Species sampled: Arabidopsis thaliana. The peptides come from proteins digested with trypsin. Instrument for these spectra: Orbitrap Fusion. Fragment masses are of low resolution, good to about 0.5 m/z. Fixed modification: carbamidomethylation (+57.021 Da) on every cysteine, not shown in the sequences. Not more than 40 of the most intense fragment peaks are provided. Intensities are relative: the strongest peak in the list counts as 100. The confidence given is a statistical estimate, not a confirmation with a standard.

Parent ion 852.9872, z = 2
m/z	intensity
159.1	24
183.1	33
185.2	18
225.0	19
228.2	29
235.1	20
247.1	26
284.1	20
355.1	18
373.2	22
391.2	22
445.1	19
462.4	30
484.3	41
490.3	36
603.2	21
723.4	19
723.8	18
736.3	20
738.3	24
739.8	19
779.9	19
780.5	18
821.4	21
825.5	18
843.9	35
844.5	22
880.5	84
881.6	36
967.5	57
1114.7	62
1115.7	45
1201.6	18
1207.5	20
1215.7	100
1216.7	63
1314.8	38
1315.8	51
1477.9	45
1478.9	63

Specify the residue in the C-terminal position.
Lysine [K].

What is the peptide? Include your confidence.
KVYVTFSPVSISHIK, probability 0.99

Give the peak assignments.
y4: 484.3
y8: 880.5
y9: 967.5
y10: 1114.7
y11: 1215.7
y12: 1314.8
y13: 1477.9
y13++: 739.8
b2: 228.2
b3: 391.2
b4: 490.3
b6: 738.3
b7: 825.5
b13++: 723.4
b3-H2O: 373.2
b14++ or y14-H2O++: 779.9
parent-H2O++: 843.9
y8 isotope: 881.6
y10 isotope: 1115.7
y11 isotope: 1216.7

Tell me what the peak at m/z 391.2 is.
m/z 391.2 is identified as b3, representing the first 3 residues (KVY), charge 1+.

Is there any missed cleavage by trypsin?
Count: 1. Location: after K1.